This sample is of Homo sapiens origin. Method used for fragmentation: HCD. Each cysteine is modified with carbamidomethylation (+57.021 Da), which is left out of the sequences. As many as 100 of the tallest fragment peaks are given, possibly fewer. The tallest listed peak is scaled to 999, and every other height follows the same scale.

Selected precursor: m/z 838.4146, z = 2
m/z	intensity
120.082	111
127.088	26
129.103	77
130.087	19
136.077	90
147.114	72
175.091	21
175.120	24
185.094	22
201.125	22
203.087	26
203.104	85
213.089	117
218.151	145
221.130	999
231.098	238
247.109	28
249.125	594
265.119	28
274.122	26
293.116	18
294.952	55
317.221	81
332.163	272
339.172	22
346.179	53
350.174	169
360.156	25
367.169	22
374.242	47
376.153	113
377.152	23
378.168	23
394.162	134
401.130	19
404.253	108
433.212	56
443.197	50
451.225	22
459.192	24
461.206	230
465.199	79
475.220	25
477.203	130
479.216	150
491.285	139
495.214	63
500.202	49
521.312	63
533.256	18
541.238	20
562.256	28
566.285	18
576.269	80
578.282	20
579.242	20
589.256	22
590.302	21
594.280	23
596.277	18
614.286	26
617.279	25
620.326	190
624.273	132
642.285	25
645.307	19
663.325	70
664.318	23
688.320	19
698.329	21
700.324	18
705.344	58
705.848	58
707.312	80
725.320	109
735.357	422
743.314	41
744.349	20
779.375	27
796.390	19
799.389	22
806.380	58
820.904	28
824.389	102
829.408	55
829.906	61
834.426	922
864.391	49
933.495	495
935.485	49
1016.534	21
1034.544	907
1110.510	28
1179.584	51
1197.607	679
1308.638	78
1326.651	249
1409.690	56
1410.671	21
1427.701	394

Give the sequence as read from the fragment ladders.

The precursor's neutral mass is 1674.815 Da, given m/z 838.4146 and charge 2+.

The y series is read from the C-terminus and starts from water plus a proton (19.018):
y1 147.114: +128.096 = K
y2 218.151: +71.037 = A
y3 317.221: +99.070 = V
y4 404.253: +87.032 = S
y5 491.285: +87.032 = S
y6 620.326: +129.041 = E
y7 735.357: +115.031 = D
y8 834.426: +99.069 = V
y9 933.495: +99.069 = V
y10 1034.544: +101.049 = T
y11 1197.607: +163.063 = Y
y12 1326.651: +129.044 = E
y13 1427.701: +101.050 = T
What is left from the last y ion to MH+: 248.12 = a gap, perhaps F + T

The b series goes from the N-terminus, and its starting value is a proton (1.007):
b2 249.125: +248.118 = a gap, perhaps F + T
b3 350.174: +101.049 = T
b4 479.216: +129.042 = E
b5 642.285: +163.069 = Y

These singly charged ions give only part of the sequence: <248.118>TEYTVVDESSVAK.

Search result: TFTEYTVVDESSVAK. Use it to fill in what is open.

Gap 248.118 -> TF (248.116)
Whole peptide: calculated 1674.799 Da, measured 1674.815.

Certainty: 99%
Fragment annotation: 147.114 y1 | 218.151 y2 | 317.221 y3 | 404.253 y4 | 491.285 y5 | 620.326 y6 | 735.357 y7 | 834.426 y8 | 933.495 y9 | 1034.544 y10 | 1197.607 y11 | 1326.651 y12 | 1427.701 y13 | 249.125 b2 | 350.174 b3 | 479.216 b4 | 642.285 b5 | 129.103 y1-H2O | 130.087 y1-NH3 | 201.125 y2-NH3 | 1016.534 y10-H2O | 590.302 y11-H2O²⁺ | 1308.638 y12-H2O | 1409.690 y13-H2O | 1410.671 y13-NH3 | 705.344 y13-H2O²⁺ | 779.375 y14-NH3²⁺ | 332.163 b3-H2O | 461.206 b4-H2O | 624.273 b5-H2O | 725.320 b6-H2O | 824.389 b7-H2O | 221.130 a2 | 451.225 a4 | 614.286 a5 | 829.408 parent-H2O²⁺ | 829.906 parent-NH3²⁺ | 203.104 internal TE-CO | 213.089 internal TE-H2O | 231.098 internal TE | 247.109 internal YT-H2O | 265.119 internal YT | 293.116 internal EY | 360.156 internal FTE-H2O | 376.153 internal TEY-H2O | 378.168 internal FTE | 394.162 internal TEY | 495.214 internal TEYT | 120.082 imm(F) | 136.077 imm(Y) | 705.848 y13-H2O²⁺+i